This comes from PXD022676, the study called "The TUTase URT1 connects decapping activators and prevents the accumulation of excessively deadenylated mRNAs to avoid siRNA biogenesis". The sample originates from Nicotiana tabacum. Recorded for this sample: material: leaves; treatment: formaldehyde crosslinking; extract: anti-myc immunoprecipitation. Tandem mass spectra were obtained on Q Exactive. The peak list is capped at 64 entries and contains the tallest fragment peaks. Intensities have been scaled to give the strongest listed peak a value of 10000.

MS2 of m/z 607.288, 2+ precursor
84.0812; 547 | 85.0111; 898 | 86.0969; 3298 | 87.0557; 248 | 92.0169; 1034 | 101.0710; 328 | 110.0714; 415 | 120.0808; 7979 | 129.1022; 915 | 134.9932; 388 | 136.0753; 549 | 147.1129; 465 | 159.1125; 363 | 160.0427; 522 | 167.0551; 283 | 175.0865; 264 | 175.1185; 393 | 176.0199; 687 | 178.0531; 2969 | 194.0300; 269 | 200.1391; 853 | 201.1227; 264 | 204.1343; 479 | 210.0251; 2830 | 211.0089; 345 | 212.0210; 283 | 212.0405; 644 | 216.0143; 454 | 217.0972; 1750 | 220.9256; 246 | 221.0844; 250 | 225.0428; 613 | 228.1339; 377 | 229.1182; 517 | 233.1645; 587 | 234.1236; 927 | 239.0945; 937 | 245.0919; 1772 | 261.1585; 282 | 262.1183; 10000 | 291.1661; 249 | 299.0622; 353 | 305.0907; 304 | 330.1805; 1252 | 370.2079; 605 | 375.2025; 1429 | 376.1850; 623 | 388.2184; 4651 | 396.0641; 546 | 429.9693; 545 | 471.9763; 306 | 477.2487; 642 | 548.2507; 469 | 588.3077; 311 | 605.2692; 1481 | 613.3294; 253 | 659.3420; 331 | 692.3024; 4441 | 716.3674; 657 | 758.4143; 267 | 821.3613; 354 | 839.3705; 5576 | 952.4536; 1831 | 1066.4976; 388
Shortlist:
- FNIFSGC(cam)PSGK (99%)
Formula: C54H80N14O16S; Theoretical neutral mass: 1212.5597 Da; Intensity explained: 67%; Bond coverage: 10 of 10; Observed mass: 1212.561 Da
Annotation: immonium K-NH3 84.0812, immonium L/I 86.0969, immonium N 87.0557, immonium F 120.0808, y1-H2O 129.1022, y1 147.1129, internal NI-CO 200.1391, y2 204.1343, internal NI 228.1339, internal IF-CO 233.1645, a2 234.1236, b2-NH3 245.0919, internal IF 261.1585, b2 262.1183, y3 291.1661, internal SGC(cam) 305.0907, y4-H2O 370.2079, b3 375.2025, y4 388.2184, y5 548.2507, y6 605.2692, y7 692.3024, y8-H2O 821.3613, y8 839.3705, y9 952.4536, y10 1066.4976